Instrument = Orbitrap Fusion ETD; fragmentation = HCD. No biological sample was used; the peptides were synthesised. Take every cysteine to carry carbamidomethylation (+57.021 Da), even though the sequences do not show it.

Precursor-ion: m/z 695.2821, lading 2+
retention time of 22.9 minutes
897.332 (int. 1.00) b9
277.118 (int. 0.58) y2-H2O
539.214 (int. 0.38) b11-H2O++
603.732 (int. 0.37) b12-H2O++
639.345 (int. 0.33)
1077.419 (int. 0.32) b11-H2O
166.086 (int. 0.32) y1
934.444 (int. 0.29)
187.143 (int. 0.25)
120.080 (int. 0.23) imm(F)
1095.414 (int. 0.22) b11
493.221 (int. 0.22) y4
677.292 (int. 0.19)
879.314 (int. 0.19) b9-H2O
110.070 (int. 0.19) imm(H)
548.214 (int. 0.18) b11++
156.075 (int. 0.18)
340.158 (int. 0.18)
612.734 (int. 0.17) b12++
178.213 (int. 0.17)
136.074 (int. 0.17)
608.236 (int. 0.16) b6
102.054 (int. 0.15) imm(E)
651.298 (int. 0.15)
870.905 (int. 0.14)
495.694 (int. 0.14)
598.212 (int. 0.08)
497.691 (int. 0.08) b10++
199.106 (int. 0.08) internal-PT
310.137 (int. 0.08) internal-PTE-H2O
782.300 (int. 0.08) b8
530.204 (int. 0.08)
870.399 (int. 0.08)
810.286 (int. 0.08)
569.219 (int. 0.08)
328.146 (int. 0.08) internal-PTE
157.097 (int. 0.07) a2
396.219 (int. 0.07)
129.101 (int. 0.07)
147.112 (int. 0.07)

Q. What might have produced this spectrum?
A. SPDGNHSSDPTEF
Confidence: 99%

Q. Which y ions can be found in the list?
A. y1 and y4.

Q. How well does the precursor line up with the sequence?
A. Calc. m/z 695.2813, error +1.1 ppm.

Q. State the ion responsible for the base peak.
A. The signal at m/z 897.332 is annotated b9: the first 9 residues (SPDGNHSSD), charge 1+.